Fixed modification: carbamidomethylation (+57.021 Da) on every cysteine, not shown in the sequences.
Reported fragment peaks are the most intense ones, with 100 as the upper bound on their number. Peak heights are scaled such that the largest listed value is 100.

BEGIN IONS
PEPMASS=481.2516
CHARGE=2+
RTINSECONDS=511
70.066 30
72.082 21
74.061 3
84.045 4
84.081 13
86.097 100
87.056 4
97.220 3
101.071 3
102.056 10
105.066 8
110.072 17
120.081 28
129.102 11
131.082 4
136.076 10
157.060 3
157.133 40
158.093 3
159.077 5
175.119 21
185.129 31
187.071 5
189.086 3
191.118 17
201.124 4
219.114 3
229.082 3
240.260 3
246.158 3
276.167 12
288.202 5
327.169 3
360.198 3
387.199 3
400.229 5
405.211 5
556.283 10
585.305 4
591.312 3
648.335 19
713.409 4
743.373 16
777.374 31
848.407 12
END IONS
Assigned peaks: [(72.08, "imm V"), (74.06, "imm T"), (84.05, "imm E-H2O"), (86.10, "imm L/I"), (102.06, "imm E"), (157.13, "a2"), (158.09, "y1-NH3"), (159.08, "internal EG-CO"), (175.12, "y1"), (185.13, "b2"), (187.07, "internal EG"), (276.17, "y2"), (387.20, "y3-H2O"), (405.21, "y3"), (591.31, "y5"), (648.34, "y6"), (777.37, "y7"), (848.41, "y8")]
Candidates:
* LAEGSVETR 0.99
Modifications: none
Molecular formula: C39H68N12O16
Mass error: +1.1 ppm
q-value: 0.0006
Precursor neutral mass: 960.489 Da

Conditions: The sample was obtained from Myxococcus xanthus DK 1622. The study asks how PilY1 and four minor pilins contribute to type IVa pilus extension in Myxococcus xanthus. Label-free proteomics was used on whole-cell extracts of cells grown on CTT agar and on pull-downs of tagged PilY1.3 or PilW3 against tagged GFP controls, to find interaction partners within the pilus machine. Sample details: strain: DK1622 derivative. Protease: trypsin. Measured on Q Exactive.